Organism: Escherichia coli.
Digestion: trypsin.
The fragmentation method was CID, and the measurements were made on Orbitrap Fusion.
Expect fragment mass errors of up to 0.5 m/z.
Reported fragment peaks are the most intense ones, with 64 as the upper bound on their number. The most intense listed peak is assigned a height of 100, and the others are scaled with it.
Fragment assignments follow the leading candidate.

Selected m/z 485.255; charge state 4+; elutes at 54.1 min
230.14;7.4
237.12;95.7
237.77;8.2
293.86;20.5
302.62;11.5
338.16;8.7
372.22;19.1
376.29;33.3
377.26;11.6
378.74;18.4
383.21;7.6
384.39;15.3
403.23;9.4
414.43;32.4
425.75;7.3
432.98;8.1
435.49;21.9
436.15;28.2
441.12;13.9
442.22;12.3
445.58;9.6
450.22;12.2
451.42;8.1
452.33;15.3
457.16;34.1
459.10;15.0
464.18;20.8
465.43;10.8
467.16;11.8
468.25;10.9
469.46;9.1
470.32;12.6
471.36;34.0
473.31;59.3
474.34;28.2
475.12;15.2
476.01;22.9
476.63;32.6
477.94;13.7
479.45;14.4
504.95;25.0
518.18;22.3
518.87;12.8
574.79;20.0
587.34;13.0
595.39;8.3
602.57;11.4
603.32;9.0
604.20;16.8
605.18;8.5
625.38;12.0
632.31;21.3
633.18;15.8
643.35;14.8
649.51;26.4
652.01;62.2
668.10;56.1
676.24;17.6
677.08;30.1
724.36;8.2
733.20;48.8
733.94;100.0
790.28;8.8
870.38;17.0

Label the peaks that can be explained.
376.29 y1 | 473.31 y2 | 237.12 y2^2 | 425.75 y6^2 | 574.79 y8^2 | 632.31 y9^2 | 668.10 y10^2 | 604.20 b5 | 790.28 b7 | 452.33 b8^2 | 649.51 b11^2 | 733.20 b13^2 | 377.26 y1+i | 605.18 b5+i

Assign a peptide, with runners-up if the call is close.
C(+57.02)VNMVADLWHAPAPK(+229.16)
Posterior probability: 0.99
Also possible: n/a

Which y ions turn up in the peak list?
y1, y2, y6, y8, y9 and y10.

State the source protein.
Glutamate decarboxylase alpha (gadA, P58228), residues 100 to 114; number of other genes with the same peptide: 1.

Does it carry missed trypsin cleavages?
The peptide contains none.

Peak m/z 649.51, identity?
m/z 649.51 is assigned as b11^2, that is, the first 11 residues (CVNMVADLWHA), charge 2+.